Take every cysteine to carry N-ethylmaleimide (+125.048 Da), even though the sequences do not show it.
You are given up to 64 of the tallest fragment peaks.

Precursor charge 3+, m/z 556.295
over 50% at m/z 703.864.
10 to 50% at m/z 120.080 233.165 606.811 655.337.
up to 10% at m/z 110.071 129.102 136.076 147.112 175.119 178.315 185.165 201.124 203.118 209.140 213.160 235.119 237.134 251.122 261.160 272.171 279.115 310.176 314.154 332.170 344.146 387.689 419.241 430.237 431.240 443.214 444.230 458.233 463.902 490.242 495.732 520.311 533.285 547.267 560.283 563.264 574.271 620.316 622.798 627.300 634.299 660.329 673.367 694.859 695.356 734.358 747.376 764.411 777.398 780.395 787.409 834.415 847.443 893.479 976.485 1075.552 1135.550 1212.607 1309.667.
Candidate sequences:
#1 IFPPHVEINSNFPR, almost certain
Mods: none
Monoisotopic mass: 1665.8627 Da
Cleavages seen: 13 of 13
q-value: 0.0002
Residues the ladder does not order: none
Peak labels: 110.07 imm(H) | 120.08 imm(F) | 175.12 y1 | 209.14 internal-HV-28 | 233.17 a2 | 235.12 internal-PH | 237.13 internal-HV | 261.16 b2 | 272.17 y2 | 332.17 internal-PPH | 419.24 y3 | 431.24 internal-PPHV | 533.29 y4 | 560.28 internal-PPHVE | 606.81 y10^2 | 620.32 y5 | 655.34 y11^2 | 673.37 internal-PPHVEI | 694.86 y12-18^2 | 695.36 y12-17^2 | 703.86 y12^2 | 734.36 y6 | 777.40 y13^2 | 847.44 y7 | 976.49 y8 | 1075.55 y9 | 1212.61 y10 | 1309.67 y11

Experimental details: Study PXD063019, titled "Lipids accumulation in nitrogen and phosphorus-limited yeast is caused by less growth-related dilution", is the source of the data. Organisms in this study: Yarrowia lipolytica and Rhodotorula toruloides. Sample details: strain: IFO0880; material: cells; method: label-free data-dependent acquisition, Orbitrap Fusion Lumos. For digestion, trypsin was used. For these spectra the fragmentation method was HCD.